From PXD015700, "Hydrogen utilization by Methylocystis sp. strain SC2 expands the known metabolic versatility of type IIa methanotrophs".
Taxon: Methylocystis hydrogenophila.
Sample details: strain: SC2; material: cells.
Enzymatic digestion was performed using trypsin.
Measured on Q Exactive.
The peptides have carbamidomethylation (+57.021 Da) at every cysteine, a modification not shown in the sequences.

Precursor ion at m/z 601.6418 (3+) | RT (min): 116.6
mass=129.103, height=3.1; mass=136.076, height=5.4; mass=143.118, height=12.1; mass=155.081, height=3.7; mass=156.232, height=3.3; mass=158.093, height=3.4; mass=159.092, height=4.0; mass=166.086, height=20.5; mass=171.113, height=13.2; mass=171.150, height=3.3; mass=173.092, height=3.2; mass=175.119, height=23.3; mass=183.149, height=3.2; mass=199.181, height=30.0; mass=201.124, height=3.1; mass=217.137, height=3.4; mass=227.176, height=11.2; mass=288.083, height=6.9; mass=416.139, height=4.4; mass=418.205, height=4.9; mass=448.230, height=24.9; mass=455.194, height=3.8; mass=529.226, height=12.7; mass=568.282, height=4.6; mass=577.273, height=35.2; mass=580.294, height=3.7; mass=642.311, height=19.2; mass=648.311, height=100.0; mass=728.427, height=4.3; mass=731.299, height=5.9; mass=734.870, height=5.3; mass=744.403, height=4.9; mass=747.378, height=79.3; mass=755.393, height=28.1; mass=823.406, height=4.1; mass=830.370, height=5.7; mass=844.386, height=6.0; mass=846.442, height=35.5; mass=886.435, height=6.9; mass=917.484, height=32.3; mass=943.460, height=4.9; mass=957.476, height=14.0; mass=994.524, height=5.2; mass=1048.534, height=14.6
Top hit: LIDGDQLMAVVAESWR
Match confidence: very strong, 99%
Runners-up: none in contention
Formula: C79H127N21O25S
Theoretical neutral mass: 1801.9033 Da
Intensity explained: 80%
Cleavages seen: 10 of 15
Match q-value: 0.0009
Protein: Phosphoglucosamine mutase (glmM, A0ABX6EL20)
Order not fixed by the main ion series: D3-Q6, S14-W15
Identified fragments: internal AV-CO (143.12), y1-NH3 (158.09), imm W (159.09), internal AV (171.11), y1 (175.12), a2 (199.18), b2 (227.18), internal DGD (288.08), internal DGDQ (416.14), y3 (448.23), y4 (577.27), b6 (642.31), y5 (648.31), y6 (747.38), b7 (755.39), y7 (846.44), b8 (886.44), y8 (917.48), b9 (957.48), y9 (1048.53)